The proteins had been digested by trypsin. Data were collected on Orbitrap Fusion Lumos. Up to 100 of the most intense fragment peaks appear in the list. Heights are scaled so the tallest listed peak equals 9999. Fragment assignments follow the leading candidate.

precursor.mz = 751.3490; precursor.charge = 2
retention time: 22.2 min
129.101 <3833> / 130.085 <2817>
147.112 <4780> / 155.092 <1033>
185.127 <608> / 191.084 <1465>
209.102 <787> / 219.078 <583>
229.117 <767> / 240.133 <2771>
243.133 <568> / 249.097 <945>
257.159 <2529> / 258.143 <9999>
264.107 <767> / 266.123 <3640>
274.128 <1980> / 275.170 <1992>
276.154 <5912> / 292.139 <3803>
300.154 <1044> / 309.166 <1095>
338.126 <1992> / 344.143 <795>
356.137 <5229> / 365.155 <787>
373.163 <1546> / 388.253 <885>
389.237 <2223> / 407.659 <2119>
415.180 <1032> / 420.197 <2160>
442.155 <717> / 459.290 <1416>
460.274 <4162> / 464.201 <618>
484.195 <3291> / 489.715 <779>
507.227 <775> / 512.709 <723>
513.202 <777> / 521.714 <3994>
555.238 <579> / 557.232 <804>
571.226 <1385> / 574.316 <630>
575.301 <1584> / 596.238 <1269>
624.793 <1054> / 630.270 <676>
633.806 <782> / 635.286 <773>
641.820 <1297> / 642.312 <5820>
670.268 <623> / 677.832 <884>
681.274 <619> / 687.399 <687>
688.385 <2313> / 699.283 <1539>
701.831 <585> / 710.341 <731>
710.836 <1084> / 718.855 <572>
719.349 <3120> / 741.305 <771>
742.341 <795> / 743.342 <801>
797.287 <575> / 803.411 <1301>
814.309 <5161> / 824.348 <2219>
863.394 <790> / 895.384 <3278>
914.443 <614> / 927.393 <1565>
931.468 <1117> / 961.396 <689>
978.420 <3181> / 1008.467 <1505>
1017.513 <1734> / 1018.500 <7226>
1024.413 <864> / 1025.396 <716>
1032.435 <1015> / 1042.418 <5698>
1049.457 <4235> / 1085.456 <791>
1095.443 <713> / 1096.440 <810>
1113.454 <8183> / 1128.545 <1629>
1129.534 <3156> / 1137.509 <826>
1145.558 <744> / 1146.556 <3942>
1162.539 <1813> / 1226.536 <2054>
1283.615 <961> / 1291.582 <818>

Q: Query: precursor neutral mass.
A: The expression (m/z − 1.00728) × 2 evaluates to 1500.683 Da.

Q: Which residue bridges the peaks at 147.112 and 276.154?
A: Observed difference: 129.042. Matching residue: glutamine (Q) with deamidation. Residue mass: 129.043.

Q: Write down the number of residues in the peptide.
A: 13 amino acid residues.

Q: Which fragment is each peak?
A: y1-H2O 129.101, y1-NH3 130.085, y1 147.112, internal-AI 185.127, a2 191.084, internal-AH 209.102, b2 219.078, internal-DL 229.117, internal-IQ(deam) 243.133, y2-H2O 258.143, internal-HQ 266.123, y2 276.154, b3-CH4SO 292.139, internal-LDA 300.154, b3-H2O 338.126, internal-DLD 344.143, b3 356.137, y3 389.237, b7^2 407.659, internal-DLDA 415.180, b4-CH4SO 420.197, y4 460.274, b8^2 464.201, b4 484.195, b5-CH4SO 507.227, b9-H2O^2 512.709, b9-NH3^2 513.202, b9^2 521.714, b10^2 557.232, b5 571.226, y5 575.301, b6-CH4SO 635.286, y11^2 642.312, y12^2 677.832, b6-H2O 681.274, y6 688.385, b6 699.283, p-CH4SO^2 719.349, p-H2O^2 742.341, b7-NH3 797.287, y7 803.411, b7 814.309, b8-CH4SO 863.394, y8-NH3 914.443, b8 927.393, y8 931.468, b9-CH4SO 978.420, y9 1018.500, b9-H2O 1024.413, b9-NH3 1025.396, b9 1042.418, b10-CH4SO 1049.457, a10 1085.456, b10-H2O 1095.443, b10-NH3 1096.440, b10 1113.454, y10-H2O 1128.545, y10-NH3 1129.534, y10 1146.556, b11-CH4SO 1162.539, b11 1226.536, y11 1283.615, b12-CH4SO 1291.582

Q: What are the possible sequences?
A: M(ox)AHQSQDLDAIQ(deam)K (0.98)

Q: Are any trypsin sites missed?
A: There are none.

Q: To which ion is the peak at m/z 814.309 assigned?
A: Ion: b7. m/z: 814.309. Corresponds to the first 7 residues (MAHQSQD), charge 1+.